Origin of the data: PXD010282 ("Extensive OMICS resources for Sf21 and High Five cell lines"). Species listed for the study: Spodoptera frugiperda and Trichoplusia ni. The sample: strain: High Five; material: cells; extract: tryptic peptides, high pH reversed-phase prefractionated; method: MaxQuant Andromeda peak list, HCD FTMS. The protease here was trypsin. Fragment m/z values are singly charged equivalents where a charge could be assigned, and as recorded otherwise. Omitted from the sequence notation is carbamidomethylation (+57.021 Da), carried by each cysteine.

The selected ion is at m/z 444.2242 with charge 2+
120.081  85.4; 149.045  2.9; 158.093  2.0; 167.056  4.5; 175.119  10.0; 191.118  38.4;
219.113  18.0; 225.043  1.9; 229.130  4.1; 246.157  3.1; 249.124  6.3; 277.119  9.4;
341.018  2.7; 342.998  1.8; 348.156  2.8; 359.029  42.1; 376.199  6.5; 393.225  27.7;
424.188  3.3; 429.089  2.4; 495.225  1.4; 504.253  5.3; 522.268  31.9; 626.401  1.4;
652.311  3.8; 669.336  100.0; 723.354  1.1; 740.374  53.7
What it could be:
#1 FAFEFAR	99%
Modifications: none | Elemental formula: C44H58N10O10 | Theoretical neutral mass: 886.4337 Da | Explained intensity: 87% | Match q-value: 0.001 | Species: Trichoplusia ni | Precursor neutral mass: 886.434 Da | Residues whose order the peaks leave open: none
Peaks accounted for:
- 120.081: F immonium
- 158.093: y1-NH3
- 175.119: y1
- 191.118: a2
- 219.113: b2
- 229.130: y2-NH3
- 246.157: y2
- 249.124: internal-FE-CO
- 277.119: internal-FE
- 348.156: internal-AFE
- 376.199: y3-NH3
- 393.225: y3
- 424.188: internal-FEF
- 495.225: b4
- 504.253: y4-H2O
- 522.268: y4
- 652.311: y5-NH3
- 669.336: y5
- 723.354: y6-NH3
- 740.374: y6